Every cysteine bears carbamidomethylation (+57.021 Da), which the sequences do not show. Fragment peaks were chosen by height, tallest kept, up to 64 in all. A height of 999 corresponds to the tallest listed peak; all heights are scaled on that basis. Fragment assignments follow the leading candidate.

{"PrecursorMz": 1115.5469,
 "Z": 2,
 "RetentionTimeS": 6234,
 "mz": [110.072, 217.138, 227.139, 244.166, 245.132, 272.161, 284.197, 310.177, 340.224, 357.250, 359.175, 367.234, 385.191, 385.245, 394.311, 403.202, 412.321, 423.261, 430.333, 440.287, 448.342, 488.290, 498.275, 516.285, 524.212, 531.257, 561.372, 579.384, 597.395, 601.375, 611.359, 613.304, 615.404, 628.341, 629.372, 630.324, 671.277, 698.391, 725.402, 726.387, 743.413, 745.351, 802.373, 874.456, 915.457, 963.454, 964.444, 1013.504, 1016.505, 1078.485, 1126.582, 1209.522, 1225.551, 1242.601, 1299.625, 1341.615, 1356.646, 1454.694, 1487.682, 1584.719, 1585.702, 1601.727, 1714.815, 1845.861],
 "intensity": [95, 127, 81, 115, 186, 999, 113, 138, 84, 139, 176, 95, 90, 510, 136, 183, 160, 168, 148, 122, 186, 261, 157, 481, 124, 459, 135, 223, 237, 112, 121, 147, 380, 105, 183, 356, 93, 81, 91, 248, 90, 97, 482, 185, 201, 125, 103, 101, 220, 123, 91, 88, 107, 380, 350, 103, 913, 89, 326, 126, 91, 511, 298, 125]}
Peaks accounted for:
immonium H 110.072
internal LM-CO 217.138
a3 244.166
internal LM 245.132
b3 272.161
internal GIL 284.197
a4 357.250
internal MLN 359.175
b4-H2O 367.234
b4 385.245
a5 488.290
b5-H2O 498.275
b5 516.285
y4 531.257
a6 601.375
b6-H2O 611.359
b6 629.372
y5 630.324
b7-H2O 725.402
b7-NH3 726.387
b7 743.413
y6 745.351
y7 802.373
b8 874.456
y8 915.457
y9 1016.505
y11 1242.601
y12 1299.625
y13 1356.646
y14 1487.682
y15 1601.727
y16 1714.815
y17 1845.861
Leading candidate: TGILMLNMGGPETLGDVHDFL - 99%
Elemental formula: C98H156N24O31S2
Monoisotopic mass: 2229.0810 Da
Matched intensity: 69%
From protein: Ferrochelatase, mitochondrial (FECH, P22830)
Protein positions: 69-89
Taxon: Homo sapiens

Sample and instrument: Sample: Homo sapiens. Fragmentation by HCD.